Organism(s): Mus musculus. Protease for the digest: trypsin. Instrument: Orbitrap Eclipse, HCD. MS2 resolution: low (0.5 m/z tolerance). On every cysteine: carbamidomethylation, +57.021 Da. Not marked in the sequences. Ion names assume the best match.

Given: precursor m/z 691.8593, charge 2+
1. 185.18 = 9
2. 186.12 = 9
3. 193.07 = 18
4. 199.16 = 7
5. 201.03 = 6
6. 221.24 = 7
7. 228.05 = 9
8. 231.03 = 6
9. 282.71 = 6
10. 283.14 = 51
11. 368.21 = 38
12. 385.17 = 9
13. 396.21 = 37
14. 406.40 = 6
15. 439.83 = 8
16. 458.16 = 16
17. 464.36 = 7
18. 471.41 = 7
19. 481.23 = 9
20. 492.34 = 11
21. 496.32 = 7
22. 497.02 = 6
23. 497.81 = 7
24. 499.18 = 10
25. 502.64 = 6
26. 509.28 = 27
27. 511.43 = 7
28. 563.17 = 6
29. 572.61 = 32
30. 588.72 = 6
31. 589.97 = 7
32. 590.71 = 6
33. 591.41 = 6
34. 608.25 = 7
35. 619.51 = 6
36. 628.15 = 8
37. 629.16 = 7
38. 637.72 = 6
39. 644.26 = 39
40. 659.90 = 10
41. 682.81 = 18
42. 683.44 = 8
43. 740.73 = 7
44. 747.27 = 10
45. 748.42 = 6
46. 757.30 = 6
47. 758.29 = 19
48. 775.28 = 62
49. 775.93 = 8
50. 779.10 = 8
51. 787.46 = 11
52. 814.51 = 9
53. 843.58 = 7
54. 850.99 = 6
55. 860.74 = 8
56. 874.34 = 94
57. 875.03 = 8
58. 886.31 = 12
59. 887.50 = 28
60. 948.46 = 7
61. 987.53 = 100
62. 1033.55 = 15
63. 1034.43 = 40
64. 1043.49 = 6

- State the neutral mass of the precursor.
  By the relation M = (m/z − 1.00728) × 2, M is 1381.704 Da.

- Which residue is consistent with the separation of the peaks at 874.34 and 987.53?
  The spacing of 113.19 matches leucine or isoleucine (L/I), whose residue mass is 113.08.

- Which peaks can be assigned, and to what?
  987.53 = y9 | 874.34 = y8 | 775.28 = y7 | 283.14 = b3 | 644.26 = y6 | 368.21 = a4 | 396.21 = b4 | 509.28 = b5 | 758.29 = y7-NH3 | 682.81 = prec-H2O++ | 458.16 = y4 | 492.34 = b5-NH3 | 481.23 = a5 | 608.25 = b6 | 757.30 = y7-H2O | 591.41 = b6-NH3

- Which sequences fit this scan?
  PANILVMGEGPER
Estimated confidence: high, 99%
Also possible: none found

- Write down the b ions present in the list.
  b3, b4, b5 and b6.

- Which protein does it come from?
  Cyclin-dependent kinase 8 (Cdk8, Q8R3L8), residues 154 to 166 (other genes whose proteins hold it: 1).

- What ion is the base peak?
  m/z 987.53, ion y9, the last 9 residues (LVMGEGPER), charge 1+.

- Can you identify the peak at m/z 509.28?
  m/z 509.28, ion b5, the first 5 residues (PANIL), charge 1+.